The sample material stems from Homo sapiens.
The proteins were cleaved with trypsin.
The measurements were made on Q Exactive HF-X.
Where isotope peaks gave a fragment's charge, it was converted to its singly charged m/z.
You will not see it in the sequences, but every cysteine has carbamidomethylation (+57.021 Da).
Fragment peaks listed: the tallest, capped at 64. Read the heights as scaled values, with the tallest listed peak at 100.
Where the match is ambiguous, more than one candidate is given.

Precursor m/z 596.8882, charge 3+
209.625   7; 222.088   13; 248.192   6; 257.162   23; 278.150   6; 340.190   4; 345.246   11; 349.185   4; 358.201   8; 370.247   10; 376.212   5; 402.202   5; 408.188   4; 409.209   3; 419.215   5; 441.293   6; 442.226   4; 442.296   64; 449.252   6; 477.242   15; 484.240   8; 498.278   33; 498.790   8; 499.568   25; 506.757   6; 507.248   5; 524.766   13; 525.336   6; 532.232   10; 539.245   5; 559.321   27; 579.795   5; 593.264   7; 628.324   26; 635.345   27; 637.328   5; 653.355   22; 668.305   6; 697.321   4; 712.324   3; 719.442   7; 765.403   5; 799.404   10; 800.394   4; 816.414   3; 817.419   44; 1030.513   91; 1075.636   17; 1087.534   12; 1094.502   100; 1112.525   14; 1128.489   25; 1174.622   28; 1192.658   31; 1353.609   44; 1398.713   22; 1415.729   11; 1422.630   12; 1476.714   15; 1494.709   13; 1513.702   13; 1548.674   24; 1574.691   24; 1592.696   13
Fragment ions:
y3+ +SSR	349.185
y5+ +PI	559.321
y9+	1128.489
y10++ +G	593.264
y12+ +PA	1353.609
y7-H3PO4+	765.403
y9-H3PO4+	1030.513
y10-H3PO4+	1087.534
y11-H3PO4++	579.795
y12-H3PO4++	628.324
y12-H2O++	668.305
y13-H3PO4+	1422.630
Top hit: S(+79.97)TS(+79.97)PAGQHHS(+79.97)PISSR (55%) / ST(+79.97)S(+79.97)PAGQHHS(+79.97)PISSR (35%) / S(+79.97)T(+79.97)SPAGQHHS(+79.97)PISSR (5%)
The peaks do not settle the modification site.
Taxon: Homo sapiens; Neutral mass: 1787.643 Da